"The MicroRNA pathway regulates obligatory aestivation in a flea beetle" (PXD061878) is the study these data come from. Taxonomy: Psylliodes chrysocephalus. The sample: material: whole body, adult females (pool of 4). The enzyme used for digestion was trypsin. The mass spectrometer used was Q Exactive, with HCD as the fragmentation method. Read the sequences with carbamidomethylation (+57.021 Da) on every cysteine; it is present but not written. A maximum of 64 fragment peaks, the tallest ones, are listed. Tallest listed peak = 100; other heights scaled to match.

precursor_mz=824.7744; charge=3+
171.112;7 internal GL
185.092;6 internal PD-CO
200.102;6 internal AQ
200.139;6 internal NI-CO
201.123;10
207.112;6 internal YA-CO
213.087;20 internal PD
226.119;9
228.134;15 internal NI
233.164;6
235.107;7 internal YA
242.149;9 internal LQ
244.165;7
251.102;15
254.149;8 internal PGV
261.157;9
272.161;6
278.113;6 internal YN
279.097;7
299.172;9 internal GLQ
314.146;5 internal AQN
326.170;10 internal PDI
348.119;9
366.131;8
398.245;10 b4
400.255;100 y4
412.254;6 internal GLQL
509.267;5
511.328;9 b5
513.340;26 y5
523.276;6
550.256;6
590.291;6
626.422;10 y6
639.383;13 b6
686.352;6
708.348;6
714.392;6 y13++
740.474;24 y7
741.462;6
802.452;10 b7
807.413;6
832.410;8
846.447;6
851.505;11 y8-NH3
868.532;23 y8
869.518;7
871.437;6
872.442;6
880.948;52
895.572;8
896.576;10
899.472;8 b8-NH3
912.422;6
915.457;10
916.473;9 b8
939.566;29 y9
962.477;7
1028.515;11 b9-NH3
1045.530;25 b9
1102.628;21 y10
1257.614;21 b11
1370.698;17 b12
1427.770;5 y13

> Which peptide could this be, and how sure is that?
VGLQLQYNEPDIYAQNILPGVK (99%)